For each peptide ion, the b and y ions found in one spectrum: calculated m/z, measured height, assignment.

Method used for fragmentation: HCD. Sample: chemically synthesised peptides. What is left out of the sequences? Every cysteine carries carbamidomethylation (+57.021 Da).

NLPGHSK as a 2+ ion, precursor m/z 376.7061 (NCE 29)
147.113 | 1 [y1]
228.134 | 10 [b2]
234.145 | 6 [y2]
263.143 | 17 [y5^2]
319.685 | 1 [y6^2]
371.204 | 15 [y3]
428.225 | 11 [y4]
525.278 | 100 [y5]
638.362 | 1 [y6]

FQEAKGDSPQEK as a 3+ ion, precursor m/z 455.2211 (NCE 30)
147.113 | 88 [y1]
276.134 | 36 [b2]
404.214 | 10 [y3]
444.725 | 43 [y8^2]
480.243 | 51 [y9^2]
501.267 | 53 [y4]
544.765 | 90 [y10^2]
588.299 | 53 [y5]
608.794 | 41 [y11^2]
703.326 | 10 [y6]
760.347 | 100 [y7]
888.442 | 14 [y8]

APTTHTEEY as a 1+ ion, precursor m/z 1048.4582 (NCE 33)
371.193 | 14 [b4]
508.251 | 100 [b5]
609.299 | 57 [b6]
678.273 | 94 [y5]
738.342 | 51 [b7]
779.321 | 37 [y6]
867.384 | 68 [b8]
977.421 | 27 [y8]

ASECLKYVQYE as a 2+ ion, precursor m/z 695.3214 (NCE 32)
148.060 | 42 [y1]
159.076 | 10 [b2]
288.119 | 4 [b3]
311.124 | 100 [y2]
426.700 | 2 [b7^2]
439.182 | 6 [y3]
448.150 | 12 [b4]
476.234 | 3 [b8^2]
538.251 | 1 [y4]
540.263 | 1 [b9^2]
561.234 | 16 [b5]
621.795 | 1 [b10^2]
689.329 | 10 [b6]
829.409 | 12 [y6]
852.392 | 36 [b7]
942.493 | 5 [y7]
951.460 | 31 [b8]
1079.519 | 25 [b9]
1102.524 | 5 [y8]
1231.566 | 1 [y9]

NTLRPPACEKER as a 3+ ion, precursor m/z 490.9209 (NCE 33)
175.119 | 24 [y1]
216.098 | 12 [b2]
216.632 | 2 [y3^2]
243.145 | 2 [b4^2]
291.672 | 4 [b5^2]
304.162 | 6 [y2]
361.169 | 8 [y5^2]
432.257 | 15 [y3]
445.213 | 5 [y7^2]
493.740 | 27 [y8^2]
561.299 | 17 [y4]
571.790 | 30 [y9^2]
628.332 | 100 [y10^2]
648.822 | 2 [b11^2]
678.856 | 53 [y11^2]
721.330 | 21 [y5]
750.426 | 3 [b7]
792.367 | 6 [y6]
889.420 | 5 [y7]
986.472 | 13 [y8]

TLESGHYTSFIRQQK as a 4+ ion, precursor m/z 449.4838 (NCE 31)
147.113 | 59 [y1]
215.139 | 93 [b2]
403.230 | 11 [y3]
410.245 | 14 [y6^2]
436.567 | 60 [y10^3]
453.761 | 20 [y7^2]
455.574 | 68 [y11^3]
484.585 | 100 [y12^3]
488.235 | 13 [b5]
504.285 | 54 [y8^2]
527.599 | 89 [y13^3]
559.331 | 20 [y4]
565.293 | 60 [y14^3]
585.817 | 84 [y9^2]
654.346 | 37 [y10^2]
672.415 | 20 [y5]
682.857 | 39 [y11^2]
726.373 | 75 [y12^2]
790.894 | 24 [y13^2]
819.484 | 13 [y6]
906.516 | 19 [y7]
1007.563 | 13 [y8]
1170.627 | 13 [y9]

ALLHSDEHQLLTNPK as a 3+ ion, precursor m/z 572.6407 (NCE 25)
185.128 | 15 [b2]
244.166 | 16 [y2]
452.220 | 53 [b8^2]
516.249 | 62 [b9^2]
540.296 | 24 [y9^2]
629.333 | 17 [b11^2]
637.330 | 28 [b6]
641.325 | 67 [y11^2]
685.424 | 14 [y6]
709.855 | 100 [y12^2]
766.397 | 56 [y13^2]
813.483 | 20 [y7]
1031.490 | 24 [b9]

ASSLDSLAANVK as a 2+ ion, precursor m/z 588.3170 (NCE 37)
147.113 | 19 [y1]
159.076 | 26 [b2]
246.108 | 13 [b3]
246.181 | 19 [y2]
359.193 | 3 [b4]
360.224 | 42 [y3]
431.261 | 49 [y4]
474.219 | 3 [b5]
502.298 | 70 [y5]
615.382 | 31 [y6]
702.414 | 66 [y7]
817.441 | 100 [y8]
930.525 | 20 [y9]
1017.557 | 16 [y10]
1104.589 | 2 [y11]